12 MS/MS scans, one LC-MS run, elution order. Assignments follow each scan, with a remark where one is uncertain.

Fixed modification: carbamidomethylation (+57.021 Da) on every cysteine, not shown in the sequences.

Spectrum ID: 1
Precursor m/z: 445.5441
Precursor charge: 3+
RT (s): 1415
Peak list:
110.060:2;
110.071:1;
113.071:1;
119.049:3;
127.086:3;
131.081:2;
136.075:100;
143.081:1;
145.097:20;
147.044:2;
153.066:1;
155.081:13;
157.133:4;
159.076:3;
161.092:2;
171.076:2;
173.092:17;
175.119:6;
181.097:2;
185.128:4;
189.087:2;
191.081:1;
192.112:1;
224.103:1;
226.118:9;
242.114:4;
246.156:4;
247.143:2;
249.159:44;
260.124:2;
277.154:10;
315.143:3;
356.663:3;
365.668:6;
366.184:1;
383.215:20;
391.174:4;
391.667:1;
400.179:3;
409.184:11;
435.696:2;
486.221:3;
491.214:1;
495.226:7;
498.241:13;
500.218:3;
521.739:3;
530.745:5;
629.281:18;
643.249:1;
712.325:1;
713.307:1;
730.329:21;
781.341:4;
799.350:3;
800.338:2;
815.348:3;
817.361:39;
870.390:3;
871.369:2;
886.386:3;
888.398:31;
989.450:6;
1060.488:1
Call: YLATAST(-18.01)M(+15.99)DHAR
Estimated confidence: possible
Next best: YLATAS(-18.01)TM(+15.99)DHAR [unlikely]
The doubt is over which residue is modified.
Precursor neutral mass: 1333.610 Da
Matched peaks (best match): imm(H) = 110.071 | int AS-CO = 131.081 | imm(Y) = 136.075 | int ST(-18.01)-CO = 143.081 | int AT-CO = 145.097 | int ST(-18.01)-H2O = 153.066 | int AT-H2O = 155.081 | int LA-CO = 157.133 | int AS = 159.076 | int ST(-18.01) = 171.076 | int AT = 173.092 | y1 = 175.119 | int LA = 185.128 | y3++ = 192.112 | int AST(-18.01)-H2O = 224.103 | int AST(-18.01) = 242.114 | y2 = 246.156 | a2 = 249.159 | int TAS = 260.124 | b2 = 277.154 | y3 = 383.215 | y4 = 498.241 | y7 = 815.348 | y8 = 886.386

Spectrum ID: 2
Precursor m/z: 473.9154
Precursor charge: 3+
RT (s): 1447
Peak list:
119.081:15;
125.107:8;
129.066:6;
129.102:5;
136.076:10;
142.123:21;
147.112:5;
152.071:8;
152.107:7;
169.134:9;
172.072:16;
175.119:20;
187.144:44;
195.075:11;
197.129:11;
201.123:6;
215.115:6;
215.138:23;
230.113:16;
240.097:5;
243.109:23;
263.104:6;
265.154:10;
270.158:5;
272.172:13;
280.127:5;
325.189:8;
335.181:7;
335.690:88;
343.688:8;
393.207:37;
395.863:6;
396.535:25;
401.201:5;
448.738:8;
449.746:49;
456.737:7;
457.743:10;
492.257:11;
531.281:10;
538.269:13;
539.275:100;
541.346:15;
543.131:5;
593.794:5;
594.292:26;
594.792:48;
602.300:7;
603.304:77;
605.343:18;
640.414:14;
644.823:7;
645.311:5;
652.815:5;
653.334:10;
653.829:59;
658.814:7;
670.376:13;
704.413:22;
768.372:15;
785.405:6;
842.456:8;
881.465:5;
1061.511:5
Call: unidentified
Precursor neutral mass: 1418.724 Da

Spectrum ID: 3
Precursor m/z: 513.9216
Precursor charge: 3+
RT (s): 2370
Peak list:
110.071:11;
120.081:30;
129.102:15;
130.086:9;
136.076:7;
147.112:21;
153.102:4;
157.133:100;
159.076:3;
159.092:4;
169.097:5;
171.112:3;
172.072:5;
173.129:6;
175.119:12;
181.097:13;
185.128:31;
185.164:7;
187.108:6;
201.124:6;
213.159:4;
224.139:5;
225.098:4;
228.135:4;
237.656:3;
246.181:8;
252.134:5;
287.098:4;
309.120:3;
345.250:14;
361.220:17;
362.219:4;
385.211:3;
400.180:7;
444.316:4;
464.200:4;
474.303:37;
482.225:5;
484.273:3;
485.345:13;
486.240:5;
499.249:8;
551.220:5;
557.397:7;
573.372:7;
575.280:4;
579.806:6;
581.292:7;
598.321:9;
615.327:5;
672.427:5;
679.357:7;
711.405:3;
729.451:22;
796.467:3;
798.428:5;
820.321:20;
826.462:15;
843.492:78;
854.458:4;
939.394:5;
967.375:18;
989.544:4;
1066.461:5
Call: ES(-18.01)QSHPGDFVLSVR
Estimated confidence: unlikely
Next best: ESQS(-18.01)HPGDFVLSVR [unlikely]; E(-18.01)SQSHPGDFVLSVR [unlikely]
The doubt is over which residue is modified.
Precursor neutral mass: 1538.743 Da
Matched peaks (best match): imm(H) = 110.071 | imm(F) = 120.081 | y1 = 175.119 | y4++ = 237.656 | b3-H2O = 309.120 | y3 = 361.220 | y4 = 474.303 | b5 = 551.220 | y5 = 573.372 | y11-H2O++ = 598.321 | b8 = 820.321 | y9 = 989.544 | b10 = 1066.461

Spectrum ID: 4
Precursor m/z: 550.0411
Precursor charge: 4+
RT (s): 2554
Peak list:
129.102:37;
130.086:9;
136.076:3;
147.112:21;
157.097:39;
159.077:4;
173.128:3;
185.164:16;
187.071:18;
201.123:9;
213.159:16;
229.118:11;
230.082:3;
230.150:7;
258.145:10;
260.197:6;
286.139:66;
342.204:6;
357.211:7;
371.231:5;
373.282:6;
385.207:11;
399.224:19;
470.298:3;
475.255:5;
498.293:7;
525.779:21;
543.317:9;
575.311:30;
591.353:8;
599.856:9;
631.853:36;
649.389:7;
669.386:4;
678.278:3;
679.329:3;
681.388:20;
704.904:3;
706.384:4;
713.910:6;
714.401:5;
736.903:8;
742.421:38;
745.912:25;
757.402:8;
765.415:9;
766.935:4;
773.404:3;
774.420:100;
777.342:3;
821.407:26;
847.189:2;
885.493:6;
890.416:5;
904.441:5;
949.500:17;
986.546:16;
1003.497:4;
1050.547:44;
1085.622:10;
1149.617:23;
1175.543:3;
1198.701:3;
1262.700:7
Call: IVSSCEKELVQPFSSLFPK as its M+2 isotope
Estimated confidence: possible
Precursor neutral mass: 2196.135 Da (M+2 peak)
Matched peaks: y1-H2O = 129.102 | y1-NH3 = 130.086 | y1 = 147.112 | a2 = 185.164 | b2 = 213.159 | y9++ = 525.779 | y10++ = 575.311 | y5 = 591.353 | y11++ = 631.853 | y9 = 1050.547 | y10 = 1149.617 | y11 = 1262.700

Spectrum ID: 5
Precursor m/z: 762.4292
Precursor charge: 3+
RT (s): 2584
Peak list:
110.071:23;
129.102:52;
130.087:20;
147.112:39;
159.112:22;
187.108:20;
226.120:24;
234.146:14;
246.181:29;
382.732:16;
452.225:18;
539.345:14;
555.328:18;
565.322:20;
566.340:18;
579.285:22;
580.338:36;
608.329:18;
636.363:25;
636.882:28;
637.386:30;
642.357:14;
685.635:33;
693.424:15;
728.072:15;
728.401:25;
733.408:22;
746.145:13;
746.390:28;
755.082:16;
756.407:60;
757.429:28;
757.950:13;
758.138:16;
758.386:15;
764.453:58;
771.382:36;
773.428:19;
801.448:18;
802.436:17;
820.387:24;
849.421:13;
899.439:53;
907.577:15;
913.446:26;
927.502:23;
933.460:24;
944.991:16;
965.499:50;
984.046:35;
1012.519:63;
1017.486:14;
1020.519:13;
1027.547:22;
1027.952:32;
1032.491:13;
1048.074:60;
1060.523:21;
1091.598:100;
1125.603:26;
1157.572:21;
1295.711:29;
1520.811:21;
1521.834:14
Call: RSALHAKPQGLILQYGTAGFR as its M+1 isotope
Estimated confidence: probable
Modified residues: none
Molecular formula: C103H166N32O27
Precursor neutral mass: 2284.266 Da (M+1 peak)
Matched peaks: imm(H) = 110.071 | b7++ = 382.732 | b5 = 565.322 | b11++ = 580.338 | b6 = 636.363 | b12++ = 636.882 | b12++ isotope = 637.386 | b13++ = 693.424 | b7 = 764.453 | y7 = 771.382 | y8 = 899.439 | y9 = 1012.519 | y10 = 1125.603 | y12 = 1295.711 | y14 = 1520.811

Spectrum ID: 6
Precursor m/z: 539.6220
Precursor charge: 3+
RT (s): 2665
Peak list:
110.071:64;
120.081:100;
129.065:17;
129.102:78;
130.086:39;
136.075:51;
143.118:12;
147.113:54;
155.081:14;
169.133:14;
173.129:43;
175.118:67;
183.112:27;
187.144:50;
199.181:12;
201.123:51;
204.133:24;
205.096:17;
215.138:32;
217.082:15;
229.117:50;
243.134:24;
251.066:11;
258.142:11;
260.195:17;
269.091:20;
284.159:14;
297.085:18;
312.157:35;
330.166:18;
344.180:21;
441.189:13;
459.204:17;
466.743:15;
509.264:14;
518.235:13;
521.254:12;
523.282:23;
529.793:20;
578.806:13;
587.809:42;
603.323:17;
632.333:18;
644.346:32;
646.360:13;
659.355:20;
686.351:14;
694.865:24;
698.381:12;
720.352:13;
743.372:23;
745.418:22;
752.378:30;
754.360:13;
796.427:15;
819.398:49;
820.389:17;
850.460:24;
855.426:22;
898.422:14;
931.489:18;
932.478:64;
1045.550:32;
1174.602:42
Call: IDTIEIITDRQS(+27.99)GK
Estimated confidence: probable
Modified residues: formylation on S12
Molecular formula: C68H117N19O26
Precursor neutral mass: 1615.844 Da
Matched peaks: y1-H2O = 129.102 | y1-NH3 = 130.086 | y1 = 147.113 | a2 = 201.123 | y2 = 204.133 | b2 = 229.117 | b3-H2O = 312.157 | b3 = 330.166 | int TIE = 344.180 | int DTIE = 459.204 | y8++ = 466.743 | y9++ = 523.282 | y10-H2O++ = 578.806 | y10++ = 587.809 | y5 = 603.323 | y11++ = 644.346 | y12-NH3++ = 686.351 | y12++ = 694.865 | y13-H2O++ = 743.372 | y13++ = 752.378 | y7 = 819.398 | y8 = 932.478 | y9 = 1045.550 | y10 = 1174.602

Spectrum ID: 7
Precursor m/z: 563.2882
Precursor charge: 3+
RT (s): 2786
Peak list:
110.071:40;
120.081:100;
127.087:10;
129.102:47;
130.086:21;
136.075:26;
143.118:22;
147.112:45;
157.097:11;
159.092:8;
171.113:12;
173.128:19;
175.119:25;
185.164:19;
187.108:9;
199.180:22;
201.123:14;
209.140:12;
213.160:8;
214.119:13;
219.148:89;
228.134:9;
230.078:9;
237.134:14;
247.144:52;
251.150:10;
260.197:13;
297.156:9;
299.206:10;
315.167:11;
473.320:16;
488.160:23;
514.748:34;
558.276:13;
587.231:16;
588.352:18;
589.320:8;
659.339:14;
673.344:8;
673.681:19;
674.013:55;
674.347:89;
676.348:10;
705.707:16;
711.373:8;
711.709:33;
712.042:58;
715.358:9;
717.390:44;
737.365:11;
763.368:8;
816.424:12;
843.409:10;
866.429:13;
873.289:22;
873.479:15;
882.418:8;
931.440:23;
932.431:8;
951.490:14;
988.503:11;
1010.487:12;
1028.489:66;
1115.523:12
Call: VFVGGLSPDTS(-18.01)EEQIK
Estimated confidence: unlikely
Next best: VFVGGLSPDTSE(-18.01)EQIK [unlikely]; VFVGGLSPDTSEE(-18.01)QIK [unlikely]; VFVGGLSPDT(-18.01)SEEQIK [unlikely]
The doubt is over which residue is modified.
Precursor neutral mass: 1686.843 Da
Matched peaks (best match): imm(F) = 120.081 | y1-H2O = 129.102 | y1-NH3 = 130.086 | y1 = 147.112 | int VGG = 214.119 | a2 = 219.148 | int GGL = 228.134 | b2 = 247.144 | y2 = 260.197 | int GGLS = 315.167 | y9++ = 514.748 | y6 = 715.358 | y8 = 931.440 | y9-H2O = 1010.487 | y9 = 1028.489 | y10 = 1115.523

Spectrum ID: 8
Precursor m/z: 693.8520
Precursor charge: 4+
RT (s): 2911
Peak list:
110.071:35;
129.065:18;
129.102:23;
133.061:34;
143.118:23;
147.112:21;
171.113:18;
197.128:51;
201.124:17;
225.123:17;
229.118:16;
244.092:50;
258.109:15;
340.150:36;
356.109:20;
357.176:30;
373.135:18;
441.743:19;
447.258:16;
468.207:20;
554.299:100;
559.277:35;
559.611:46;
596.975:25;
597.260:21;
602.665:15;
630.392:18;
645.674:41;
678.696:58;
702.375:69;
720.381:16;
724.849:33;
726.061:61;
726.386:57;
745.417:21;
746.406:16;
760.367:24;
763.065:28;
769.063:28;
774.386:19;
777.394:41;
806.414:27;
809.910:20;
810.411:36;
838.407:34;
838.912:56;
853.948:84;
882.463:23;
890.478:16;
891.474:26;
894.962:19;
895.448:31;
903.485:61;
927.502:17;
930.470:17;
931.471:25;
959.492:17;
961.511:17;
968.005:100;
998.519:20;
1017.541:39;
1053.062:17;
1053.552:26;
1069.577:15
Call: (-18.01)-EIDQEAAVEVSQLRDPQHDLDRVK
Estimated confidence: likely
Precursor neutral mass: 2771.379 Da
Matched peaks: imm(H) = 110.071 | y1-H2O = 129.102 | int AV-CO = 143.118 | y1 = 147.112 | int AV = 171.113 | a2 = 197.128 | int ID-CO = 201.124 | b2 = 225.123 | int ID = 229.118 | int DQ = 244.092 | int QE = 258.109 | b3 = 340.150 | int IDQ = 357.176 | int DQE = 373.135 | y7++ = 441.743 | b4 = 468.207 | y9++ = 554.299 | y15+++ = 602.665 | y5 = 630.392 | y16+++ = 645.674 | y17+++ = 678.696 | y18+++ = 702.375 | y19+++ = 726.061 | y6 = 745.417 | y12++ = 746.406 | y20+++ = 769.063 | y14++ = 853.948 | y15-NH3++ = 894.962 | y15++ = 903.485 | y16-NH3++ = 959.492 | y16++ = 968.005 | y17++ = 1017.541 | y18++ = 1053.062

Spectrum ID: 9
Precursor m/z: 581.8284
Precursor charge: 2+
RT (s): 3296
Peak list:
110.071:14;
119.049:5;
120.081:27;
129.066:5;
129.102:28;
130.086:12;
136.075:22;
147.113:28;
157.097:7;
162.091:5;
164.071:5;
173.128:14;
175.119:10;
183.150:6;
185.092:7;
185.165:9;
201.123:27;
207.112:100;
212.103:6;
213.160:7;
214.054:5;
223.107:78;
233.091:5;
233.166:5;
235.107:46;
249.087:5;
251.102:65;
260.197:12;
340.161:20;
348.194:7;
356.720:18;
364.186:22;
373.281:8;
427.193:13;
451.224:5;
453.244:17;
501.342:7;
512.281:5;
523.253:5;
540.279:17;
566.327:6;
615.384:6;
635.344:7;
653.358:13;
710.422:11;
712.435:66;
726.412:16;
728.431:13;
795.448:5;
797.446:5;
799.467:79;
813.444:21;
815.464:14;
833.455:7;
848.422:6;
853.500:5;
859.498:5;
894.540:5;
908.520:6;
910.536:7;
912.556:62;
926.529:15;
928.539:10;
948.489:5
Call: unidentified
Precursor neutral mass: 1161.642 Da

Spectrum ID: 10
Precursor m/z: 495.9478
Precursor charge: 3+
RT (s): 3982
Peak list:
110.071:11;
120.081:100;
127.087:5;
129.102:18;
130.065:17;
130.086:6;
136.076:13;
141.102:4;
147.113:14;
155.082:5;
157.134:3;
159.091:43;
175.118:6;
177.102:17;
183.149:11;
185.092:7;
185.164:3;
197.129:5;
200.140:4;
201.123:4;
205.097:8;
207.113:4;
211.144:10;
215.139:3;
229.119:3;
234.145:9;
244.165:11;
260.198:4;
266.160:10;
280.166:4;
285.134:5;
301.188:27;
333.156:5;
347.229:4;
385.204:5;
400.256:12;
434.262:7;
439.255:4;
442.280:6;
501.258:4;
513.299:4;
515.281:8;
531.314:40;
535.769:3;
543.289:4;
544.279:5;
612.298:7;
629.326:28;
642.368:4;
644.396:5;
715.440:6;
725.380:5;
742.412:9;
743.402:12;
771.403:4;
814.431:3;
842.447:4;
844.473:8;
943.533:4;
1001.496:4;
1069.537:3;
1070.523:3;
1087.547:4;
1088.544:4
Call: GFQPLVEALPSISK
Estimated confidence: confident
Modified residues: none
Molecular formula: C69H112N16O20
Precursor neutral mass: 1484.822 Da
Matched peaks: imm(F) = 120.081 | y1-H2O = 129.102 | y1-NH3 = 130.086 | y1 = 147.113 | a2 = 177.102 | int PL-CO = 183.149 | int PS = 185.092 | int SI = 201.123 | b2 = 205.097 | int PL = 211.144 | int VE = 229.119 | y2 = 234.145 | y5++ = 266.160 | b3 = 333.156 | y3 = 347.229 | y4 = 434.262 | int PLVE = 439.255 | y5-H2O = 513.299 | y5 = 531.314 | b5 = 543.289 | b6 = 642.368 | y6 = 644.396 | y7 = 715.440 | b7 = 771.403 | b8 = 842.447 | y8 = 844.473 | y9 = 943.533

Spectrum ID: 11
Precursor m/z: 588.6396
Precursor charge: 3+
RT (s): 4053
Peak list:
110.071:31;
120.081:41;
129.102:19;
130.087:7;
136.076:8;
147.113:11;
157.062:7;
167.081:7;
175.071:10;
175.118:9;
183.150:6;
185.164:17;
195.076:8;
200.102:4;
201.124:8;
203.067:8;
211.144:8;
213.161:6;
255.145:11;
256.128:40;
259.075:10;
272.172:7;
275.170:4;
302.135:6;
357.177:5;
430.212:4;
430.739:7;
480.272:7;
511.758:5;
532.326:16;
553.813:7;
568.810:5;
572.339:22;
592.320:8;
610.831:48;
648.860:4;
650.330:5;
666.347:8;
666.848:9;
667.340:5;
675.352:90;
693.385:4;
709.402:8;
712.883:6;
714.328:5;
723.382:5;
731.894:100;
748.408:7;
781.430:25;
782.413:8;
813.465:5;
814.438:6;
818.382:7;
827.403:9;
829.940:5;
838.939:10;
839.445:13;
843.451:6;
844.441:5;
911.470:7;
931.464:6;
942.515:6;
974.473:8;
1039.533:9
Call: SS(+27.99)VLENFVGRDFLPR
Estimated confidence: likely
Next best: S(+27.99)SVLENFVGRDFLPR [unlikely]
The doubt is over which residue is modified.
Precursor neutral mass: 1762.897 Da
Matched peaks (best match): imm(F) = 120.081 | a2 = 175.071 | y1 = 175.118 | int LP-CO = 183.150 | int VL-CO = 185.164 | b2 = 203.067 | int LP = 211.144 | int VL = 213.161 | y2-NH3 = 255.145 | y2 = 272.172 | b3 = 302.135 | int LEN = 357.177 | y7++ = 430.739 | y8++ = 480.272 | y4 = 532.326 | y9++ = 553.813 | y10++ = 610.831 | y11-H2O++ = 666.347 | y11-NH3++ = 666.848 | y11++ = 675.352 | y12-NH3++ = 723.382 | y12++ = 731.894 | y13++ = 781.430 | y14-H2O++ = 829.940 | y14++ = 838.939 | y14++ isotope = 839.445 | y7-NH3 = 843.451 | y8-NH3 = 942.515

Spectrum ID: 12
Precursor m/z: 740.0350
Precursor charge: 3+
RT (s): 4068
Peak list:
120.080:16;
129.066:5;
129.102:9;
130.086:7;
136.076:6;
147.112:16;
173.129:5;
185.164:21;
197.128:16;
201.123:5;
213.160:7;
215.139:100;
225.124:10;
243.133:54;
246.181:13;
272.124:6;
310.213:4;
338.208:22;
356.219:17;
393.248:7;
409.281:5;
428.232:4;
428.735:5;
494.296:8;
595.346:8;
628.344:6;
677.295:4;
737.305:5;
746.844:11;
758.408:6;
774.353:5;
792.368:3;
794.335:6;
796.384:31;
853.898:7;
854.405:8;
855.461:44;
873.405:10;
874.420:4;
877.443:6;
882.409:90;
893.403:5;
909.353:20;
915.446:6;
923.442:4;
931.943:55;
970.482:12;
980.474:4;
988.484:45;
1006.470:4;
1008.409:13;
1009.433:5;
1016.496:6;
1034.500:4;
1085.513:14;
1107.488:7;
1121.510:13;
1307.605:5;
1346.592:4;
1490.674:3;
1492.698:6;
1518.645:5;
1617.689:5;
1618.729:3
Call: EILVGDVGQTVDDPYTTFVK plus a sodium ion in place of a proton (+21.982 Da), site not determined
Estimated confidence: probable
Precursor neutral mass: 2217.083 Da
Matched peaks: imm(F) = 120.080 | y1-H2O = 129.102 | y1-NH3 = 130.086 | imm(Y) = 136.076 | y1 = 147.112 | int TV-CO = 173.129 | int LV-CO = 185.164 | y3++ = 197.128 | int TV = 201.123 | int LV = 213.160 | a2 = 215.139 | b2-H2O = 225.124 | b2 = 243.133 | y2 = 246.181 | int VGD = 272.124 | b3-H2O = 338.208 | b3 = 356.219 | y3 = 393.248 | y7++ = 428.232 | y4 = 494.296 | y5 = 595.346 | y13++ = 746.844 | y6 = 758.408 | y14++ = 796.384 | y15++ = 853.898 | y15++ isotope = 854.405 | y7 = 855.461 | y16-H2O++ = 873.405 | y16++ = 882.409 | y17++ = 931.943 | y8 = 970.482 | y18++ = 988.484 | y9 = 1107.488 | y11 = 1307.605 | b13-NH3 = 1346.592 | y13 = 1492.698

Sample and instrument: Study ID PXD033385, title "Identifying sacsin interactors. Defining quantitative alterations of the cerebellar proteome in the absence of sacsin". Species listed for the study: Homo sapiens and Mus musculus. The proteins underwent trypsin digestion. Fragmentation type: HCD.